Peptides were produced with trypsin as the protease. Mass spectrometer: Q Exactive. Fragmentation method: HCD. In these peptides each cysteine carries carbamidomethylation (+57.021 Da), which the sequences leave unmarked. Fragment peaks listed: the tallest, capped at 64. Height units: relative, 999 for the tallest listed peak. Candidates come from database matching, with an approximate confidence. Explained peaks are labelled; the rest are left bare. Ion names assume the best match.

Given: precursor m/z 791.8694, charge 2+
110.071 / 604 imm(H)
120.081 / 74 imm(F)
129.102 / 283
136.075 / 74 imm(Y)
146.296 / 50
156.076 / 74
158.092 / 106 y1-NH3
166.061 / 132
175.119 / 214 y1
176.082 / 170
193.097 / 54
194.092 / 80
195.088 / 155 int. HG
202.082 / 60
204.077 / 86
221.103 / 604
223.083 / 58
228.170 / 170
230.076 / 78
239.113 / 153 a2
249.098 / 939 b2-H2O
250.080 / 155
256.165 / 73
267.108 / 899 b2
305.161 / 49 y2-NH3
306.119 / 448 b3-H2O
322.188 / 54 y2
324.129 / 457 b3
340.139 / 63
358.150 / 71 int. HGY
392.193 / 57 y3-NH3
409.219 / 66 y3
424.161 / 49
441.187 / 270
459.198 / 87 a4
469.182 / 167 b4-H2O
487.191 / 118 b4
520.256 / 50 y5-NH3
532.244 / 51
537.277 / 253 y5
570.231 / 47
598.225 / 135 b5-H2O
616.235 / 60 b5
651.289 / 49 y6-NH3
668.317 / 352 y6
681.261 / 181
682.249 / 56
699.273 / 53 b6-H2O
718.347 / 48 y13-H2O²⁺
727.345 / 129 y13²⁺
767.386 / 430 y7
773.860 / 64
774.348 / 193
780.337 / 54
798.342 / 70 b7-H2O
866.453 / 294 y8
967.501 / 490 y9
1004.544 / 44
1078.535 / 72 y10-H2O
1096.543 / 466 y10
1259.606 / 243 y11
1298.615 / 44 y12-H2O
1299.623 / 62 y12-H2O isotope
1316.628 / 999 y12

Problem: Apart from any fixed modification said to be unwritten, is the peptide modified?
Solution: None to report.

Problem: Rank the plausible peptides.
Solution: EHGYETVVMGASFR
How sure: secure, 99%

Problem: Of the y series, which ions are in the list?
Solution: y1, y2, y3, y5, y6, y7, y8, y9, y10, y11, y12 and y13.